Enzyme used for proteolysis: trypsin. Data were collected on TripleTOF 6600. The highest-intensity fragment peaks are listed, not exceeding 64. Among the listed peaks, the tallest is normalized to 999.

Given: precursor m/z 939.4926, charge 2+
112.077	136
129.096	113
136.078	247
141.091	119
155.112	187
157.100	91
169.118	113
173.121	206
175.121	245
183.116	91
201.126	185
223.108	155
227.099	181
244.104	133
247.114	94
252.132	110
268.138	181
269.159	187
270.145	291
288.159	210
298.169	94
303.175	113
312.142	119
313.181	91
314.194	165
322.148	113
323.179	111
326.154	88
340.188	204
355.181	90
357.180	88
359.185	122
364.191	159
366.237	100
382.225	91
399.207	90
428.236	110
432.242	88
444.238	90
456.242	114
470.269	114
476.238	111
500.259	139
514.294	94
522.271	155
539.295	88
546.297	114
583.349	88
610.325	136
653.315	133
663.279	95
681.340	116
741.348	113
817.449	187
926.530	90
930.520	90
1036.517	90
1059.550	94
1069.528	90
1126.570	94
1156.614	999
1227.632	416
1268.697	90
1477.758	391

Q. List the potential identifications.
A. ISSLSYAPEIAQAMLQR
Reliability: high, 99%

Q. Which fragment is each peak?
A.
| m/z | ion |
|---|---|
| 136.078 | Imm-Y |
| 175.121 | y1 |
| 183.116 | b2-H2O |
| 201.126 | b2 |
| 270.145 | b3-H2O |
| 288.159 | b3 |
| 303.175 | y2 |
| 340.188 | internal PEI |
| 364.191 | internal LSY |
| 470.269 | b5-H2O |
| 610.325 | internal PEIAQA |
| 817.449 | y7 |
| 930.520 | y8 |
| 1059.550 | y9 |
| 1156.614 | y10 |
| 1227.632 | y11 |
| 1477.758 | y13 |

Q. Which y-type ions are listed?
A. y1, y2, y7, y8, y9, y10, y11 and y13.

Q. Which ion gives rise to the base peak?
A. m/z 1156.614, ion y10, the last 10 residues (PEIAQAMLQR), charge 1+.